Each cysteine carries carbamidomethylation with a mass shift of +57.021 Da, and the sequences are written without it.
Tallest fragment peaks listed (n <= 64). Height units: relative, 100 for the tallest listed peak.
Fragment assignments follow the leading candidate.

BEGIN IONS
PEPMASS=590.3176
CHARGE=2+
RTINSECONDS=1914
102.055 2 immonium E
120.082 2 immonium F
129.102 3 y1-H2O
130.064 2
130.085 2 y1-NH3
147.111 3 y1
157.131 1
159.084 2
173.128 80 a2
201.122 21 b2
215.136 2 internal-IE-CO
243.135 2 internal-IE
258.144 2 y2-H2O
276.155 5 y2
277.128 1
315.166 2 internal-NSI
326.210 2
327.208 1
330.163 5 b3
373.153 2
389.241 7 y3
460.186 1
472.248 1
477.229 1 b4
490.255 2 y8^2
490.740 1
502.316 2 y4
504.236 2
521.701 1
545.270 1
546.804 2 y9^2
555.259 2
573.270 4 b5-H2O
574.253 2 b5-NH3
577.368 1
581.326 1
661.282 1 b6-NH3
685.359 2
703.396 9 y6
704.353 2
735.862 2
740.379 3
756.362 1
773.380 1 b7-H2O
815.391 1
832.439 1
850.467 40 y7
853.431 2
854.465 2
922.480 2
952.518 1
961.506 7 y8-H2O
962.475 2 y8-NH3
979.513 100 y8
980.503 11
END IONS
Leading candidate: SIEFNSIIEK
Estimated probability: 99%
Other candidates: none in contention
Modifications: none
Formula: C53H86N12O18
Monoisotopic mass: 1178.6183 Da
Matched intensity: 85%
Cleavages seen: 8 of 9
Precursor neutral mass: 1178.621 Da
Residues the ladder does not order: N5-S6

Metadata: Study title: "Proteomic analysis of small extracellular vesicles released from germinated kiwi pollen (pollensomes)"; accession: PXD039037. Sample source (organism): Actinidia chinensis. For digestion, trypsin was used. Acquisition was done on TripleTOF 6600.